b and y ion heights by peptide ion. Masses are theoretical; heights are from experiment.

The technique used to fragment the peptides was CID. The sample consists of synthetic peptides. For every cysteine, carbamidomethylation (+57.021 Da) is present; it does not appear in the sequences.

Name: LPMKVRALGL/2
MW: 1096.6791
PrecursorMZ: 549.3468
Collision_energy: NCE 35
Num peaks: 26
189.123 1 y2
211.144 4 b2
265.176 1 y5(2+)
285.178 1 b5(2+)
302.207 1 y3
314.711 1 y6(2+)
342.185 2 b3
363.228 1 b6(2+)
373.245 1 y4
378.758 3 y7(2+)
398.747 12 b7(2+)
444.278 13 y8(2+)
455.289 16 b8(2+)
470.280 7 b4
483.799 15 b9(2+)
492.805 100 y9(2+)
529.346 8 y5
569.348 2 b5
628.414 19 y6
725.449 2 b6
756.509 18 y7
796.486 2 b7
887.549 15 y8
909.570 1 b8
966.592 2 b9
984.602 2 y9

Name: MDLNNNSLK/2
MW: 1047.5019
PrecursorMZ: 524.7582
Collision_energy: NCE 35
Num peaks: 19
231.140 1 y4(2+)
247.075 44 b2
260.197 5 y2
288.161 1 y5(2+)
345.182 1 y6(2+)
347.229 10 y3
360.159 17 b3
401.725 24 y7(2+)
459.238 7 y8(2+)
461.272 12 y4
474.202 8 b4
575.315 27 y5
588.245 5 b5
689.358 68 y6
702.288 3 b6
789.320 23 b7
802.442 100 y7
902.404 5 b8
917.469 54 y8

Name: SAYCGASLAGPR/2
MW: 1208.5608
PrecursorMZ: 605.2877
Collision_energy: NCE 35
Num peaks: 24
175.119 1 y1
272.172 7 y2
300.677 1 y6(2+)
322.140 8 b3
329.193 40 y3
400.230 25 y4
444.721 10 y9(2+)
482.170 13 b4
513.314 11 y5
526.253 100 y10(2+)
539.192 4 b5
561.772 1 y11(2+)
600.346 21 y6
610.229 1 b6
671.383 8 y7
697.261 6 b7
728.405 42 y8
810.345 10 b8
881.382 28 b9
888.436 33 y9
938.404 5 b10
1035.456 2 b11
1051.499 5 y10
1122.536 1 y11

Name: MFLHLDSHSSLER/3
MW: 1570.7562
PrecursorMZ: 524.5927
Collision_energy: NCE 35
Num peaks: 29
152.584 1 y2(2+)
252.642 4 y4(2+)
296.158 1 y5(2+)
321.675 1 b5(2+)
379.189 1 b6(2+)
422.705 1 b7(2+)
491.234 5 b8(2+)
504.278 16 y4
522.259 1 y9(2+)
529.259 3 b4
534.750 3 b9(2+)
578.266 1 b10(2+)
591.310 100 y5
634.808 1 b11(2+)
642.343 4 b5
647.331 42 y11(2+)
699.330 2 b12(2+)
720.865 22 y12(2+)
728.369 1 y6
757.370 41 b6
815.401 2 y7
844.402 2 b7
930.428 5 y8
981.461 1 b8
1043.512 4 y9
1068.493 1 b9
1155.525 1 b10
1180.571 1 y10
1268.609 1 b11

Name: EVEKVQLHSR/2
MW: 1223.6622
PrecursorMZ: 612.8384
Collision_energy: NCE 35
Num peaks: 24
175.119 3 y1
229.118 2 b2
262.151 10 y2
357.195 5 b6(2+)
358.161 4 b3
370.214 1 y6(2+)
399.210 26 y3
413.737 1 b7(2+)
434.262 26 y7(2+)
482.267 8 b8(2+)
486.256 8 b4
512.294 100 y4
525.783 2 b9(2+)
548.317 20 y9(2+)
585.324 22 b5
640.353 64 y5
713.383 4 b6
739.421 61 y6
826.467 8 b7
867.516 14 y7
963.526 14 b8
996.559 10 y8
1050.558 7 b9
1095.627 1 y9

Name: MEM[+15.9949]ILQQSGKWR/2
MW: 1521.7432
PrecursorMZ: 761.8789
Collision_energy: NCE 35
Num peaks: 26
261.090 8 b2
361.198 31 y2
381.206 1 y6(2+)
408.126 31 b3
445.236 2 y7(2+)
489.293 8 y3
521.210 24 b4
546.315 32 y4
558.320 9 y9(2+)
581.783 1 b10(2+)
631.837 74 y10(2+)
633.347 75 y5
634.294 31 b5
674.823 4 b11(2+)
696.359 15 y11(2+)
762.352 1 b6
889.464 100 y7
890.411 46 b7
977.443 8 b8
1002.548 74 y8
1034.464 2 b9
1115.632 26 y9
1162.559 6 b10
1262.667 3 y10
1348.639 11 b11
1391.710 1 y11

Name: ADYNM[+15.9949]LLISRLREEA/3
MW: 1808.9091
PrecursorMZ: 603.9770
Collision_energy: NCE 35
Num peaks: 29
187.071 2 b2
219.098 1 y2
348.140 1 y3
350.135 1 b3
387.217 1 y6(2+)
430.733 10 y7(2+)
464.178 1 b4
487.275 21 y8(2+)
504.241 1 y4
543.817 11 y9(2+)
597.303 1 b10(2+)
600.359 1 y10(2+)
611.213 1 b5
617.325 1 y5
673.877 15 y11(2+)
724.297 1 b6
730.898 55 y12(2+)
731.895 8 b12(2+)
773.426 1 y6
796.417 1 b13(2+)
812.430 100 y13(2+)
837.381 3 b7
860.938 6 b14(2+)
869.943 16 y14(2+)
950.465 1 b8
973.543 1 y8
1037.497 1 b9
1193.598 1 b10
1199.711 1 y10

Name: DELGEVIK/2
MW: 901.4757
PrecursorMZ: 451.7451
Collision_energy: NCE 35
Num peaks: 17
147.113 8 y1
244.658 2 y4(2+)
245.077 56 b2
260.197 5 y2
273.168 2 y5(2+)
329.710 2 y6(2+)
358.161 15 b3
359.265 11 y3
394.232 4 y7(2+)
415.182 5 b4
488.308 6 y4
544.225 4 b5
545.329 98 y5
643.293 5 b6
658.413 100 y6
756.377 12 b7
787.456 1 y7

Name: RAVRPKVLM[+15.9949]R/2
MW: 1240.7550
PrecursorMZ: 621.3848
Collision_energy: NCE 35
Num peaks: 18
175.119 1 y1
327.214 1 b3
380.231 1 y6(2+)
435.238 1 y3
460.811 4 b8(2+)
483.315 3 b4
507.816 8 y8(2+)
534.307 5 y4
534.329 5 b9(2+)
543.334 100 y9(2+)
662.402 4 y5
708.463 1 b6
759.455 5 y6
915.556 1 y7
920.615 1 b8
1014.624 1 y8
1067.651 5 b9
1085.661 3 y9